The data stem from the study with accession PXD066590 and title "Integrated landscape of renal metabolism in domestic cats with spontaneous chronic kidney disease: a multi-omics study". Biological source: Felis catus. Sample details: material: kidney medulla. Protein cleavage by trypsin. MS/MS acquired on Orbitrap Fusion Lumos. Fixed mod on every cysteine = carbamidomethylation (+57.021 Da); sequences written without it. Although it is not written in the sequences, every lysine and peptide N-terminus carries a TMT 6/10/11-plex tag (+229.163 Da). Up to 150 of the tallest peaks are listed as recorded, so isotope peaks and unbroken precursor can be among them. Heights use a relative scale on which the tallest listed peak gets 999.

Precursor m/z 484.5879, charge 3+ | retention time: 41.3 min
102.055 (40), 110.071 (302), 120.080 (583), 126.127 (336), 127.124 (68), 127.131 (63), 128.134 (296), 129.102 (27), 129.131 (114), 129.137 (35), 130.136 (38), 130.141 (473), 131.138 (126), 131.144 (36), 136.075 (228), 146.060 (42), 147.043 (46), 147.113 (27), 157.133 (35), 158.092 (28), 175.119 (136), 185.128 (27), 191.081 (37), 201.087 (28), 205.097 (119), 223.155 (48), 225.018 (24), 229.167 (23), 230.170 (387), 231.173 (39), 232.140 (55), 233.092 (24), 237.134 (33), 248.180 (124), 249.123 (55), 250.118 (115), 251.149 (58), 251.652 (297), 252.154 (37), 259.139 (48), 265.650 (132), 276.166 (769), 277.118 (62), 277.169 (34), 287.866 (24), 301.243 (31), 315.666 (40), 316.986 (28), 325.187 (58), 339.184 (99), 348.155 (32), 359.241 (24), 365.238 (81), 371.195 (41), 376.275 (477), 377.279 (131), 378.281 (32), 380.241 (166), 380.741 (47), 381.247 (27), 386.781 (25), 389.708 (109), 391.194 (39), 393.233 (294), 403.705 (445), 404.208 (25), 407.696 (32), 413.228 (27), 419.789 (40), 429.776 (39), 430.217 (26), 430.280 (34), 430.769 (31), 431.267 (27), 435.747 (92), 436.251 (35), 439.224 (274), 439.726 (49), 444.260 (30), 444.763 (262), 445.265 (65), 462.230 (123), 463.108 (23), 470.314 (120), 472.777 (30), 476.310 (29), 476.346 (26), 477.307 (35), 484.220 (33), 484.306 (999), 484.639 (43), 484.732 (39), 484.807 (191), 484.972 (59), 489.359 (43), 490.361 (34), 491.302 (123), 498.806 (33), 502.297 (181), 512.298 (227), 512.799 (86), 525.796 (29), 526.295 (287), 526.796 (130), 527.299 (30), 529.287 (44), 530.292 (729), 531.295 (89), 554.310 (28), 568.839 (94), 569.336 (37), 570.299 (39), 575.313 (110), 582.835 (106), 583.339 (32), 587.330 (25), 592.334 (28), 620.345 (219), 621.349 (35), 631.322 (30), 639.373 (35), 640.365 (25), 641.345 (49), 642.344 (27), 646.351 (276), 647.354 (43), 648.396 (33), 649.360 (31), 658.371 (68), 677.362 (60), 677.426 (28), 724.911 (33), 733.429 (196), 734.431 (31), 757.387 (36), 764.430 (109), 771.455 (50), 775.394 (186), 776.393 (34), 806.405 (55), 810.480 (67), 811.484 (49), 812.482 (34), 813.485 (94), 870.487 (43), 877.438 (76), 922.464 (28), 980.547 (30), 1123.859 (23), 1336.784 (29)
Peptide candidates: {"YHFEALADTR": "very strong"}
Modified residues: only the fixed ones | Calculated monoisotopic mass: 1450.7408 Da | Precursor mass error: +0.8 ppm | Bond coverage: 9 of 9 | Protein match: MACPF domain-containing protein (C8A, A0ABI8A625) | Position in protein: 218-227 | Protein's organism: Felis catus | Neutral mass: 1450.742 Da | Residues the ladder does not order: none
Labelled peaks:
ion	m/z
Imm-E	102.055
Imm-H	110.071
Imm-F	120.080
tag reporter	126.127
tag reporter	127.124
tag reporter	127.131
tag reporter	128.134
tag reporter	129.131
tag reporter	129.137
tag reporter	130.136
tag reporter	130.141
tag reporter	131.138
tag reporter	131.144
Imm-Y	136.075
AL-CO internal	157.133
y1-NH3	158.092
y1	175.119
AL internal	185.128
EA internal	201.087
cleaved tag	230.170
cleaved tag isotope	231.173
FE-CO internal	249.123
y2-NH3	259.139
b2++	265.650
y2	276.166
FE internal	277.118
y2 isotope	277.169
b3++	339.184
FEA internal	348.155
a1	365.238
ALAD internal	371.195
y3	391.194
b1	393.233
b4++	403.705
b4++ isotope	404.208
b5-H2O++	430.217
b5++	439.224
b5++ isotope	439.726
y4	462.230
a2	502.297
b2	530.292
b2 isotope	531.295
y5	575.313
y6	646.351
y6 isotope	647.354
a3	649.360
b3	677.362
y7-H2O	757.387
y7	775.394
y7 isotope	776.393
b4	806.405
b5	877.438
y8	922.464